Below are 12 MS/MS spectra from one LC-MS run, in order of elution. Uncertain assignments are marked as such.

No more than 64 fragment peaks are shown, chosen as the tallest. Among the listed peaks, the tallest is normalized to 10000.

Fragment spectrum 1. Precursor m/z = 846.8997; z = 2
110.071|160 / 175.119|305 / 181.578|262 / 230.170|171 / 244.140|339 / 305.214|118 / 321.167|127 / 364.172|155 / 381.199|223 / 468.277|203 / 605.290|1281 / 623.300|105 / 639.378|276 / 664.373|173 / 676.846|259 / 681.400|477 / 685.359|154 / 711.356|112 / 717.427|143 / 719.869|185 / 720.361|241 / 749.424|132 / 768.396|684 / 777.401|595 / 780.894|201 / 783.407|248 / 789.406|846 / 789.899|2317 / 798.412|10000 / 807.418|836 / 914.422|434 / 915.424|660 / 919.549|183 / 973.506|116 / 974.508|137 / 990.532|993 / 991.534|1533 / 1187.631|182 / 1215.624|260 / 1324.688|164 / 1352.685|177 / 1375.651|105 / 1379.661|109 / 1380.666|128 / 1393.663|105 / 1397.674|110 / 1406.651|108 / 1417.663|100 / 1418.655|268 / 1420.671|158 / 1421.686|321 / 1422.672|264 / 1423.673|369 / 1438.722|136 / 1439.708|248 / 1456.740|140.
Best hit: (tmtpro)-YGRPPDSHHS(ph)R
Estimated confidence: 90%
Alternatives: (tmtpro)-YGRPPDS(ph)HHSR, 5%
Peak assignments (best match):
ion	m/z
y5-98	605.290
b6	990.532
b3	681.400
y8-98	914.422
y2-98	244.140
y1	175.119
y3-98	381.199
b1	468.277
b3-17	664.373
H immonium	110.071
b6-17 13C	974.508
tag ion	305.214
b6-17	973.506

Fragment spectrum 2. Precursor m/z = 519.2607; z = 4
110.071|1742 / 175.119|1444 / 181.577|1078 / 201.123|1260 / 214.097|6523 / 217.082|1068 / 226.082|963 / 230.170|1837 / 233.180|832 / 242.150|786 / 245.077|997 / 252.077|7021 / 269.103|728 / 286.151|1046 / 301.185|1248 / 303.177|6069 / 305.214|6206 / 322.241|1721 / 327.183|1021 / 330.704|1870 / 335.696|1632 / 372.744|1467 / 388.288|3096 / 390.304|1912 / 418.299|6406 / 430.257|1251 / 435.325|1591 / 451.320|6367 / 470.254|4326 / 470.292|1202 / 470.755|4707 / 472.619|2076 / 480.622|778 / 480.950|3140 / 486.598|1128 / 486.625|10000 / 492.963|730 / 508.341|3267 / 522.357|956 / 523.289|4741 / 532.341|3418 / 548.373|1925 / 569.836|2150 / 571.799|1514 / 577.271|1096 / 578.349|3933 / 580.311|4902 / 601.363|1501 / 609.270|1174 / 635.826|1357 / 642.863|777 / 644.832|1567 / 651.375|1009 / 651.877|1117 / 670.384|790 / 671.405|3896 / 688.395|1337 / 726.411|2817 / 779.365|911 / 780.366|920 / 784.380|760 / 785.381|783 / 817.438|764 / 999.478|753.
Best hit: (tmtpro)-LNS(ph)SENGEDRHK(tmtpro)
Estimated confidence: 90%
Alternatives: (tmtpro)-LNSS(ph)ENGEDRHK(tmtpro), 5%
Peak assignments (best match):
ion	m/z
b1	418.299
y1	451.320
tag ion	305.214
y7^2	580.311
y6^2	523.289
b2	532.341
a1	390.304
H immonium	110.071
y8^2	644.832
y7-17^2	571.799
b3-98	601.363
y3^2	372.744
y8-18^2	635.826
b4-98	688.395
y4^2	430.257
b5-98	817.438

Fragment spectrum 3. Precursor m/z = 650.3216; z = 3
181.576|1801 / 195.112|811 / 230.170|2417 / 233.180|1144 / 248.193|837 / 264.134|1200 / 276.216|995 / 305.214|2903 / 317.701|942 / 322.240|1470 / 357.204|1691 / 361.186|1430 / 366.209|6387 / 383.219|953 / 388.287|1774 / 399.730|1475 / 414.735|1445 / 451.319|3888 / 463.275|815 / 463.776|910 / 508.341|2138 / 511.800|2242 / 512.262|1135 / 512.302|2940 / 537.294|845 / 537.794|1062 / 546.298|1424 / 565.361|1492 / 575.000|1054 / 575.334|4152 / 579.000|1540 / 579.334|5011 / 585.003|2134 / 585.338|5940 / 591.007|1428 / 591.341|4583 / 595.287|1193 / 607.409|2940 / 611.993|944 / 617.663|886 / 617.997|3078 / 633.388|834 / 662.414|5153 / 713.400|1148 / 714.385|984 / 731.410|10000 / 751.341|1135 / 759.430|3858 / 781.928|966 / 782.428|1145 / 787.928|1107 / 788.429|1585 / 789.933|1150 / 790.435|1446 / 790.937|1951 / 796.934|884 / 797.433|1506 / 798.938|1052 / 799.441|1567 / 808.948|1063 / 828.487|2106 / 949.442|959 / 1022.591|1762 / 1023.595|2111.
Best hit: (tmtpro)-RNSS(ph)PPPS(ph)PNK(tmtpro)
Estimated confidence: 95%
Alternatives: none
Peak assignments:
ion	m/z
b4-98	731.410
b4-98^2	366.209
y3	662.414
y1	451.319
tag ion	305.214
y7-98^2	511.800
y7-98 13C	1023.595
y5-98	828.487
y7-98	1022.591
y2	565.361
b5-98^2	414.735
b8-98^2	595.287
y6^2	512.262
y6-98^2 13C	463.776
prec-98^3	617.663
y6-98^2	463.275

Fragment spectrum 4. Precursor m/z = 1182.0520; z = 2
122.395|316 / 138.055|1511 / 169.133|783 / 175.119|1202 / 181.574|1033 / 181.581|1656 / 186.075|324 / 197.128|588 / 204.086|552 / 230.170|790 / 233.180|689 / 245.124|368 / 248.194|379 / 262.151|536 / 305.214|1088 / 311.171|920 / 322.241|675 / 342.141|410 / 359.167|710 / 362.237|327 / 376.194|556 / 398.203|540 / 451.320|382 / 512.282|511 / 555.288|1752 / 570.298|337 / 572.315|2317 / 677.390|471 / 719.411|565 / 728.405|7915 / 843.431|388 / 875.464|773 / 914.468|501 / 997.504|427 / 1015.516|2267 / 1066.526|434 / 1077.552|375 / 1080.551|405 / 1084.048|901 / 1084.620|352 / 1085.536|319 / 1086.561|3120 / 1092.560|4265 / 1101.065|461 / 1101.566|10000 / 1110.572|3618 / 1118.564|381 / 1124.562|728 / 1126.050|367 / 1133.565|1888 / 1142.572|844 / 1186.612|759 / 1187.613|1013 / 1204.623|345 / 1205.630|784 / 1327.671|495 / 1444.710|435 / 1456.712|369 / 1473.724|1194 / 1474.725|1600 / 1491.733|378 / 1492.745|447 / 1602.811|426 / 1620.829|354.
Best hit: (tmtpro)-GSNRSS(ph)LM(ox)DTADGVPVNSR
Estimated confidence: 60%
Alternatives: (tmtpro)-GSNRS(ph)SLM(ox)DTADGVPVNSR, 35%
Peak assignments (best match):
ion	m/z
y7	728.405
y5	572.315
y10	1015.516
y5-17	555.288
y1	175.119
tag ion	305.214
internal PVN	311.171
b6-98	875.464
y3-17	359.167
b4	719.411
y3	376.194
internal PVNS	398.203
y2	262.151
y9	914.468
y10-18	997.504
y8	843.431
y2-17	245.124
b1	362.237

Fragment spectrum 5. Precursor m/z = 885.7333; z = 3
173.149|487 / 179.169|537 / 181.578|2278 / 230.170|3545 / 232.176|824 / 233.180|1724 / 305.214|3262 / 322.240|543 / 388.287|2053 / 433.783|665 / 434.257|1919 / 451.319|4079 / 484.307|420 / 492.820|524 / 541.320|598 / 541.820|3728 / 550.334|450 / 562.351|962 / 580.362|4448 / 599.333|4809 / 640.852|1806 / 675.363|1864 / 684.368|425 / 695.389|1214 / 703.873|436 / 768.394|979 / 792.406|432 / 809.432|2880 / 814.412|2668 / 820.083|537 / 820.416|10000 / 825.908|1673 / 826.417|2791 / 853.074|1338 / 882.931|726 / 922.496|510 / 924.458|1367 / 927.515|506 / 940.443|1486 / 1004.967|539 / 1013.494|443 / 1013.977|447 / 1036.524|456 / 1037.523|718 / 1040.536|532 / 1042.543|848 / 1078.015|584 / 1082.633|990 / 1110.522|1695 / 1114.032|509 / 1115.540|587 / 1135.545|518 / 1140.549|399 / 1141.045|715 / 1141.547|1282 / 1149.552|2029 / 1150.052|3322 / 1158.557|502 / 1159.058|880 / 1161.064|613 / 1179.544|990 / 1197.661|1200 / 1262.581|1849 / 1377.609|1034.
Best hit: (tmtpro)-EK(tmtpro)TDDT(ph)S(ph)GEDNDEK(tmtpro)
Estimated confidence: 99%
Alternatives: none
Peak assignments:
ion	m/z
b5^2	599.333
y2	580.362
y1	451.319
b4^2	541.820
tag ion	305.214
y4	809.432
b1	434.257
b6-98^2	640.852
y7	1110.522
y5	924.458
prec-98^3	853.074
y3	695.389
b5	1197.661
b4	1082.633
y8-98	1179.544
y2-18	562.351
b2^2	433.783
y4-17	792.406
b3^2	484.307

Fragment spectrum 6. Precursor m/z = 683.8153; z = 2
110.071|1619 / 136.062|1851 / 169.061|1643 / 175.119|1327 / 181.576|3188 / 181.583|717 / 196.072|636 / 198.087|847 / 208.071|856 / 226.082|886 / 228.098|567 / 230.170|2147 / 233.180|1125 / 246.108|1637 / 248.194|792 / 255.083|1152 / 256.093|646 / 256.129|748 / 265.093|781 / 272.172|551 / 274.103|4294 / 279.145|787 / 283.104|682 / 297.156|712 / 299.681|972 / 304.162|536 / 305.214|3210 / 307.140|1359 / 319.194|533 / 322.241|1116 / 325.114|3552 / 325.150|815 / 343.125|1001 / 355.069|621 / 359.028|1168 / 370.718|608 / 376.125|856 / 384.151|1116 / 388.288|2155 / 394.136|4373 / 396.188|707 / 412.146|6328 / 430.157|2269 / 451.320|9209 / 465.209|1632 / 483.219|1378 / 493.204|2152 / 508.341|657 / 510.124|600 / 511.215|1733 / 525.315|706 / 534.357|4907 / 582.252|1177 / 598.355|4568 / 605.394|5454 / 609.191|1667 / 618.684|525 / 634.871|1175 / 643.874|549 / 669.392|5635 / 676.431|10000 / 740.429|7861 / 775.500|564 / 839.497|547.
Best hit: (ac)-SGSS(ph)SVAAM(ox)K(tmtpro)
Estimated confidence: 70%
Alternatives: (ac)-SGSSS(ph)VAAM(ox)K(tmtpro), 10%; (ac)-SGS(ph)SSVAAM(ox)K(tmtpro), 10%; (ac)-S(ph)GSSSVAAM(ox)K(tmtpro), 5%
Peak assignments (best match):
ion	m/z
y4-64	676.431
y1	451.320
y4	740.429
y3	669.392
y3-64	605.394
y2-64	534.357
y2	598.355
b3	274.103
tag ion	305.214
b5-98	430.157
b6-18	609.191
b2-18	169.061
a3	246.108
b4-98	343.125
b3-18	256.093
b5-18	510.124
y5-64	775.500
y5	839.497

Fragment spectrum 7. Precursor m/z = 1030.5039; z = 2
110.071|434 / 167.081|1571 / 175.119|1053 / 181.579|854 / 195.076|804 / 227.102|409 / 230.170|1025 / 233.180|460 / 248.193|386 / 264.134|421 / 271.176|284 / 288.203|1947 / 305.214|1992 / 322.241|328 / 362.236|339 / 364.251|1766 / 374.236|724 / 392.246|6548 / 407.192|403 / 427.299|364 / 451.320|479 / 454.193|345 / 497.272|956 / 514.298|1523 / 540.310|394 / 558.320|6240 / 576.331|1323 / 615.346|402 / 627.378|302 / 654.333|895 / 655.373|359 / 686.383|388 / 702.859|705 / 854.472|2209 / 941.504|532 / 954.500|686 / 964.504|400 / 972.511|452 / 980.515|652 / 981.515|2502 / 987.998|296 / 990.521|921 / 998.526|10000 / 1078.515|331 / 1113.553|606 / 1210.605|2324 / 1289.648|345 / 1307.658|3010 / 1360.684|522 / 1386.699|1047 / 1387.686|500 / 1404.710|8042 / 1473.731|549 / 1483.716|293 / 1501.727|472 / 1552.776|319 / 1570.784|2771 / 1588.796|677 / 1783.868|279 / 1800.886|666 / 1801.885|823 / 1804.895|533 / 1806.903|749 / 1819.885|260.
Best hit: (tmtpro)-SPS(ph)PPPDGSPAATPEIR
Estimated confidence: 99%
Alternatives: none
Peak assignments:
ion	m/z
y10	998.526
y14	1404.710
b1	392.246
b3-98	558.320
y13	1307.658
y16-98	1570.784
prec-98^2	981.515
y12	1210.605
y8	854.472
tag ion	305.214
y2	288.203
a1	364.251
y4	514.298
y1	175.119
y14-18	1386.699
y4-17	497.272
y13^2	654.333
y14^2	702.859
y10-18	980.515
y11	1113.553
y15-98	1473.731
y9	941.504
y14-17	1387.686
internal PE	227.102
internal PPPD	407.192
y5	615.346
b7-98	964.504
y6	686.383
b4-98	655.373
y13-18	1289.648
internal PPDGS	454.193
y2-17	271.176

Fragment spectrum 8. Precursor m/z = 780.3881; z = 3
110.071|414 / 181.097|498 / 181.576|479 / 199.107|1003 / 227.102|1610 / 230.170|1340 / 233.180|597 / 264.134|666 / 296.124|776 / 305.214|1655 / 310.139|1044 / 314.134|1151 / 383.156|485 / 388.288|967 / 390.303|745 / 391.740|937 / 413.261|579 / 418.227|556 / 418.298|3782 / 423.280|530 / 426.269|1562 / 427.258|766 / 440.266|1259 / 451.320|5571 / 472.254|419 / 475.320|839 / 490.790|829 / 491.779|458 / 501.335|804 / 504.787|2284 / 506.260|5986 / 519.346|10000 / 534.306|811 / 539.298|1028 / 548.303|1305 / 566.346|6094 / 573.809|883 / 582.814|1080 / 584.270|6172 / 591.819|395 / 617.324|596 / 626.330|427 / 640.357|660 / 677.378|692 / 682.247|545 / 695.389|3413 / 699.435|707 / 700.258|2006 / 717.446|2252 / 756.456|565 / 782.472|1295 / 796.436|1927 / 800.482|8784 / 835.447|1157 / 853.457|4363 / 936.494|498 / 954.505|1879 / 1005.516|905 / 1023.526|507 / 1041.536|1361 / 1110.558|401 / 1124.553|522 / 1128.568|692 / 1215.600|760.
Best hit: (tmtpro)-LTPTT(ph)PESSSTGTEDK(tmtpro)
Estimated confidence: 98%
Alternatives: none
Peak assignments:
ion	m/z
b2	519.346
b5-98	800.482
y2	566.346
y1	451.320
y5	853.457
b1	418.298
y3	695.389
b4	717.446
y4	796.436
y6	954.505
tag ion	305.214
internal PE	227.102
y7	1041.536
y5-18	835.447
internal PES	314.134
internal TP	199.107
b2-18	501.335
internal PES-18	296.124
y9	1215.600
a1	390.303
b4-18	699.435
y3-18	677.378
y8	1128.568
y5-18^2	418.227
b7	1124.553
y7-18	1023.526
internal TP-18	181.097
y6-18	936.494
y8-18	1110.558

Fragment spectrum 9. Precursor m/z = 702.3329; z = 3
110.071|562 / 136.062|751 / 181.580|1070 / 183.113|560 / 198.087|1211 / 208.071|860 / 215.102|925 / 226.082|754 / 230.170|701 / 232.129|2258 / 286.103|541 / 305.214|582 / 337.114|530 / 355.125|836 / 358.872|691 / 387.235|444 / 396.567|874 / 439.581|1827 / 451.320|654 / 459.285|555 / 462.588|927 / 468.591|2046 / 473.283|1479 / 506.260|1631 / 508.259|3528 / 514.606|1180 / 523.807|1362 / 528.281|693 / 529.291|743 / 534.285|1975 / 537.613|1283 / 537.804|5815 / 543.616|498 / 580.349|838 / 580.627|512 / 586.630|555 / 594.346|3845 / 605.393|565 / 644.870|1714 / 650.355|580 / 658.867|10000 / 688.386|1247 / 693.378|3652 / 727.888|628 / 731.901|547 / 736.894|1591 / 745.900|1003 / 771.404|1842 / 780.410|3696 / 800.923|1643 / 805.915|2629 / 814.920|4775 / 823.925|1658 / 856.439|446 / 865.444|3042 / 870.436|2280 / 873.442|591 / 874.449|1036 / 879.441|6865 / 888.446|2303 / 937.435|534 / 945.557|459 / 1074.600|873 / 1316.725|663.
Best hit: (tmtpro)-FRISHELES(ph)SSSEVN
Estimated confidence: 85%
Alternatives: (tmtpro)-FRISHELESS(ph)SSEVN, 5%; (tmtpro)-FRISHELESSS(ph)SEVN, 5%
Peak assignments (best match):
ion	m/z
b8^2	658.867
b6^2	537.804
b7^2	594.346
b11-98^2	780.410
b9-98^2	693.378
b13-98^2	888.446
y2	232.129
b12-98^2	823.925
b10-98^2	736.894
b5^2	473.283
y2-17	215.102
b6	1074.600
b6-17^2	529.291
b8	1316.725
tag ion	305.214
b8-17^2	650.355
H immonium	110.071
b13^2	937.435
b5	945.557

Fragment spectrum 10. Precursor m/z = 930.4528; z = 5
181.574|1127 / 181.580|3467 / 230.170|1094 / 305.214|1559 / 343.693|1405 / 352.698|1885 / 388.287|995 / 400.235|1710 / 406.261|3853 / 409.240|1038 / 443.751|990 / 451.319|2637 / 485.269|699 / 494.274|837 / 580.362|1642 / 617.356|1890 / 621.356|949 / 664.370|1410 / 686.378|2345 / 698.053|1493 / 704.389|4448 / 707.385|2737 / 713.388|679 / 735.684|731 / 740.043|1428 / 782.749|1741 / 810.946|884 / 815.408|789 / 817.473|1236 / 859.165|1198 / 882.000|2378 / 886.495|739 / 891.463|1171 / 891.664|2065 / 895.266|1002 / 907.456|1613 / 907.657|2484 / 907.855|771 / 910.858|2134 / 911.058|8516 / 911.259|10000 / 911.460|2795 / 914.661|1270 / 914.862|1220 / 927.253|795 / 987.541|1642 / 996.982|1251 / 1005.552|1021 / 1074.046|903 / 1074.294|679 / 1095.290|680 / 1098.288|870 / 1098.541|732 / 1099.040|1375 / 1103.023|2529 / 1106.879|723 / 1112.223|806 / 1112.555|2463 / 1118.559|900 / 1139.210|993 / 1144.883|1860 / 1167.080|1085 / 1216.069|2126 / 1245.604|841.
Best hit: (tmtpro)-TPNSIS(ph)TLPPARRPSEEPEPDYEAIQT(ph)LNREDEK(tmtpro)
Estimated confidence: 50%
Alternatives: (tmtpro)-TPNSIS(ph)TLPPARRPSEEPEPDY(ph)EAIQTLNREDEK(tmtpro), 20%; (tmtpro)-TPNSISTLPPARRPS(ph)EEPEPDYEAIQT(ph)LNREDEK(tmtpro), 5%
Peak assignments (best match):
ion	m/z
prec-98^5 13C2	911.259
prec-98^5 13C	911.058
b4	704.389
b1	406.261
prec-98^5 13C3	911.460
y1	451.319
y15^2	1103.023
b4-18	686.378
prec-98^5	910.858
y17^2	1216.069
b3	617.356
y2	580.362
b7-98	987.541
tag ion	305.214
b17^3	740.043
y13^2	996.982
b5	817.473
y17-98^2	1167.080
y10^2	815.408
b6-98	886.495
y15^3	735.684

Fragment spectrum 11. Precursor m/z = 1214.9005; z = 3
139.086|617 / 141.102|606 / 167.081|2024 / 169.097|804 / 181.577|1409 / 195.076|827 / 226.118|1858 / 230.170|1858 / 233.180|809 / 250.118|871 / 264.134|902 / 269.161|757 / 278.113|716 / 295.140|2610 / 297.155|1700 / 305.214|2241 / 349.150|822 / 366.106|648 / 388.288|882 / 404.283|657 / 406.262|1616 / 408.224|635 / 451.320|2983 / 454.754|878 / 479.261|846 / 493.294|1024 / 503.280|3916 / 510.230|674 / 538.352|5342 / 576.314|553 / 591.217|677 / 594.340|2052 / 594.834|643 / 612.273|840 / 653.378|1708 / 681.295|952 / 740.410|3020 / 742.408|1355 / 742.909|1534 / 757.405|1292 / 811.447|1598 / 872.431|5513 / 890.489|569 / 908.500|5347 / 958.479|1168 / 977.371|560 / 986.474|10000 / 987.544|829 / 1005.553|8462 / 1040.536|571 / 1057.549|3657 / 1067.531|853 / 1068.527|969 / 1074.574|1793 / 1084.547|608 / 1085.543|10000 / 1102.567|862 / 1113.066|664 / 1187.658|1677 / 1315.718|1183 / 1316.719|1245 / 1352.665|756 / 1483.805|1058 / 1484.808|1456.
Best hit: (tmtpro)-TSTYDNVPTS(ph)PQSQGNPAGALS(ph)PPASDSK(tmtpro)
Estimated confidence: 75%
Alternatives: (tmtpro)-TSTYDNVPT(ph)SPQSQGNPAGALS(ph)PPASDSK(tmtpro), 15%; (tmtpro)-TSTYDNVPTSPQS(ph)QGNPAGALS(ph)PPASDSK(tmtpro), 5%
Peak assignments (best match):
ion	m/z
b6	986.474
b7	1085.543
y7	1005.553
b5	872.431
y6	908.500
y2	538.352
y7^2	503.280
a7	1057.549
y4	740.410
y1	451.320
tag ion	305.214
b3	594.340
internal PQ	226.118
y8-98	1074.574
y3	653.378
internal PAGA	297.155
y9-98	1187.658
b1	406.262
y5	811.447
y13-98^2 13C	742.909
y13-98 13C	1484.808
y13-98^2	742.408
b4	757.405
y11-98 13C	1316.719
y11-98	1315.718
a6	958.479
y13-98	1483.805
b2	493.294
b7-18 13C	1068.527
y6^2	454.754
b7-18	1067.531
internal PQSQGN	612.273
y7-18	987.544
internal PA	169.097
b10-98	1352.665
internal PTS(ph)PQ	591.217
internal PTS(ph)	366.106
internal PA-28	141.102
y6-18	890.489

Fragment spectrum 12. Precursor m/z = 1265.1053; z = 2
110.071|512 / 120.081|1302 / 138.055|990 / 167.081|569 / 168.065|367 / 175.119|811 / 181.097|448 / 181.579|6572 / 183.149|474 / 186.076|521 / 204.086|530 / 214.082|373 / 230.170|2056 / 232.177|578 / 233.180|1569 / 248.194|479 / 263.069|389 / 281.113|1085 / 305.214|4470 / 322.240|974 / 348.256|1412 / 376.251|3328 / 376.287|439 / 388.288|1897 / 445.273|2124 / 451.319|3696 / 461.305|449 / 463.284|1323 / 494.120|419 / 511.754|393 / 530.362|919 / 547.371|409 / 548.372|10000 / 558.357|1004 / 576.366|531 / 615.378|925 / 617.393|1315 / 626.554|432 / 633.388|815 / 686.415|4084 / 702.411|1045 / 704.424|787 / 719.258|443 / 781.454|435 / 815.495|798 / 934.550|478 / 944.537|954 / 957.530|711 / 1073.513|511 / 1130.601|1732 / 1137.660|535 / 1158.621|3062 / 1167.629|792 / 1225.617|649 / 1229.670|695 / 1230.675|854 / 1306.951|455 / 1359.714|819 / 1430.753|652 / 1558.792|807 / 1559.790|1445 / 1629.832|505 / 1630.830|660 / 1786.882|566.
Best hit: (tmtpro)-ASLGS(ph)LEGEVEAEASS(ph)PK(tmtpro)
Estimated confidence: 95%
Alternatives: none
Peak assignments:
ion	m/z
y2	548.372
tag ion	305.214
y1	451.319
b1	376.251
b2-18	445.273
b9-98	1130.601
b13-98 13C	1559.790
a1	348.256
b2	463.284
y3-98	617.393
b5-98	702.411
b3-18	558.357
b7-98	944.537
b4-18	615.378
y2-18	530.362
b10-98 13C	1230.675
b4	633.388
b13-98	1558.792
b6-98	815.495
y4-98	704.424
b10-98	1229.670
b14-98 13C	1630.830
b3	576.366
y7	1073.513
b14-98	1629.832

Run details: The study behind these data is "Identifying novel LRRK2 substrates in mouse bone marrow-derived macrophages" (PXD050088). Organism(s): Mus musculus. The study asks how the Parkinson's disease-linked LRRK2 G2019S variant, and a kinase-dead D1994A mutant, change LRRK2 substrate phosphorylation in mouse bone marrow-derived macrophages after lysosomal damage. Wild-type and mutant macrophages, untreated or treated with LLOMe, were compared by TMTpro 16-plex proteomics and phosphoproteomics with four replicates per condition. Conditions of this sample: material: bone marrow-derived macrophages. Digestion of the proteins employed trypsin. Instrument: Orbitrap Eclipse; fragmentation: HCD.